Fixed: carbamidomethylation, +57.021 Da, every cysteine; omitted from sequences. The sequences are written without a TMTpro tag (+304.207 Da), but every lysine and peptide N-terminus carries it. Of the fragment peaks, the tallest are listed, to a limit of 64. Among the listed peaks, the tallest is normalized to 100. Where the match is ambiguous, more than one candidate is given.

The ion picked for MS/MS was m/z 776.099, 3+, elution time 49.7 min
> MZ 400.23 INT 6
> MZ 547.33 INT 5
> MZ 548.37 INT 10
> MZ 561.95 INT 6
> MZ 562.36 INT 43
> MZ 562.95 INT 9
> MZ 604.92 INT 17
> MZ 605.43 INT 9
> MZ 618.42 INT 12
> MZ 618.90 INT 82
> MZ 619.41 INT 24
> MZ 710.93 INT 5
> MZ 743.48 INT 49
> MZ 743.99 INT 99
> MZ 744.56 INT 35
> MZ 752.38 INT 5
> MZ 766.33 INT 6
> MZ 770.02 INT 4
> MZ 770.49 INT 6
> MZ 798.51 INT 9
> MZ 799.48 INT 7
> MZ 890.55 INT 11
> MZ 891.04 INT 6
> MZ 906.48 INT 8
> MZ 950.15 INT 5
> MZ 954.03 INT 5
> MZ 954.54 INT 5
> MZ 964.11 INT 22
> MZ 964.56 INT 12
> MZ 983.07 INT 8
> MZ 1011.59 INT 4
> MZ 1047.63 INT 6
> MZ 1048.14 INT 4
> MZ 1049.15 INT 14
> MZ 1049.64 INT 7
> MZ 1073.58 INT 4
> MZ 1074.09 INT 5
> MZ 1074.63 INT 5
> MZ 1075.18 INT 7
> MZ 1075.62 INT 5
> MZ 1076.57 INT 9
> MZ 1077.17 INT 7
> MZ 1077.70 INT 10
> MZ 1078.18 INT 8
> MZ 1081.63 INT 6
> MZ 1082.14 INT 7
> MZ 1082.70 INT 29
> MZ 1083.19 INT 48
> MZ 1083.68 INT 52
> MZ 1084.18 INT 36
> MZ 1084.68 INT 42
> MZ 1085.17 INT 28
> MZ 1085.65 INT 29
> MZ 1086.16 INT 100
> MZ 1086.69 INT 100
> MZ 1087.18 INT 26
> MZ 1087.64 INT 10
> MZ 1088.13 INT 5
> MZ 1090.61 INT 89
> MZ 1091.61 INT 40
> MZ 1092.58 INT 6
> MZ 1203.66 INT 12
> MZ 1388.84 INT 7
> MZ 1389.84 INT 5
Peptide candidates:
#1 GGSKGQLPSGSSQFPQR (prob. 99%)
Formula: C88[13C]14H166N26[15N]4O31 | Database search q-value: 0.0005 | Precursor neutral mass: 2325.275 Da | Residues whose order the peaks leave open: S3-K4, G5-Q6, P8-S9, G10-Q13, P15-Q16
What each peak is: y3 400.23 | y4 547.33 | b6++ 562.36 | b7++ 618.90 | b9++ 710.93 | b13++ 890.55 | y8 906.48 | y15++ 954.54 | b14++ 964.11 | y16++ 983.07 | b16++ 1076.57 | y10 1090.61 | y10 isotope 1091.61 | y11 1203.66 | y13 1388.84 | y13 isotope 1389.84

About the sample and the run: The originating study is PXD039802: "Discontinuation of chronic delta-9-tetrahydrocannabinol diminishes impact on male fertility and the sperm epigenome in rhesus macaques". The sample was sourced from Macaca mulatta. Sample conditions: run type: fraction series; material: seminal fluid; mixed conditions: pre-THC, moderate THC, heavy THC and post-discontinuation samples plus pooled reference. Proteins were cut into peptides with trypsin. Run on Orbitrap Fusion. Fragment m/z values are accurate only to about 0.5.